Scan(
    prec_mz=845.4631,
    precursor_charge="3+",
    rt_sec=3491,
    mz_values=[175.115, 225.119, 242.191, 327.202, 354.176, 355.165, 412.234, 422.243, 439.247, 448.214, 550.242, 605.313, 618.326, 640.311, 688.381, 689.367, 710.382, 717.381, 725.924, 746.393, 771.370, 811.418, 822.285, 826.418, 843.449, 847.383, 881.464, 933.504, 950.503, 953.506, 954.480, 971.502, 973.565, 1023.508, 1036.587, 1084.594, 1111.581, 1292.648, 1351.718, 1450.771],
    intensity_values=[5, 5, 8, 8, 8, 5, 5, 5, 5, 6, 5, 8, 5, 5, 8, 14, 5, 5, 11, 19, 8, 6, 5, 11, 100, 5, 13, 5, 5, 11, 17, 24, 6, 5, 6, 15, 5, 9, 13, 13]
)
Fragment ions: 175.115 y1 +R | 618.326 y6 | 689.367 y7 +A | 746.393 y8 +G | 843.449 y9 +P | 971.502 y10 +Q | 1084.594 y11 +L | 242.191 b2 +LK | 881.464 b8 | 1351.718 b13 | 1450.771 b14 +V | 826.418 y9-NH3 | 954.480 y10-NH3 | 717.381 b14-NH3^2 | 950.503 b19-NH3^2 | 327.202 internal NVL | 354.176 internal QPGA
Candidate: LKPEQLGDISVGNVLQPGAGAIMAR - 0.90
PTMs: none
Precursor error: -0.5 ppm
Explained intensity: 66%
Bond coverage: 10 of 24
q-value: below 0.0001
Protein match: 3-ketoacyl-CoA thiolase B, peroxisomal (Acaa1b, Q8VCH0)

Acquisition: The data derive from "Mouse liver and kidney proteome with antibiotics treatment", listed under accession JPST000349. Biological source: Mus musculus. Cleavage enzyme: trypsin. Spectra were acquired on TripleTOF 5600.